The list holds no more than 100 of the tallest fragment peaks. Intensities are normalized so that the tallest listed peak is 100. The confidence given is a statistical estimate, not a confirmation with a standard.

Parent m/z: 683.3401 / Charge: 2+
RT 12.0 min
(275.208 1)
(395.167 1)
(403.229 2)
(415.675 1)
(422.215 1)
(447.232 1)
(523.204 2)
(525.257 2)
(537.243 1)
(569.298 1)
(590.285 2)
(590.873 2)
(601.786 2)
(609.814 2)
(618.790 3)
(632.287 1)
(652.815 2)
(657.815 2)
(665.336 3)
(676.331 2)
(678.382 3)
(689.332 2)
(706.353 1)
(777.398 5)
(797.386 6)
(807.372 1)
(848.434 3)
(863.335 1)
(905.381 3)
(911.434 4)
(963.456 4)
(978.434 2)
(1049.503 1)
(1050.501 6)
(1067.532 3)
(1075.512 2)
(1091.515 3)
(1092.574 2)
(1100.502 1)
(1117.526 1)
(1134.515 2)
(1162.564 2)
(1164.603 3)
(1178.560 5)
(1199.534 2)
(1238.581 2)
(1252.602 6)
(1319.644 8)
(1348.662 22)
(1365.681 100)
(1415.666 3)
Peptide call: LGQGVNHAADQAGK
Certainty: very high, 99%
Alternative assignments: none close
Elemental formula: C56H92N20O20 | Calculated monoisotopic mass: 1364.6797 Da | Precursor error: -10.3 ppm | Share of listed intensity explained: 66% | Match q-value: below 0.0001 | Taxon: Homo sapiens | Residues the ladder does not order: G2-Q3, G4-V5, G13-K14
Marked peaks:
y4: 403.229
y8: 797.386
y9: 911.434
y11: 1067.532
y13: 1252.602
b6: 569.298
b7: 706.353
b8: 777.398
b9: 848.434
b10: 963.456
b11: 1091.515
b12: 1162.564
y11-H2O: 1049.503
y11-NH3: 1050.501
y11-H2O²⁺: 525.257
y12-NH3: 1178.560
b7-NH3: 689.332
b13-NH3²⁺: 601.786
precursor: 1365.681
int(HAAD): 395.167
int(VNHA): 422.215

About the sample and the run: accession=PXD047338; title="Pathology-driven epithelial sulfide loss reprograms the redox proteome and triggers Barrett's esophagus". The sample was prepared from Homo sapiens. The protein sample was treated with trypsin for digestion. Spectra from timsTOF Pro 2.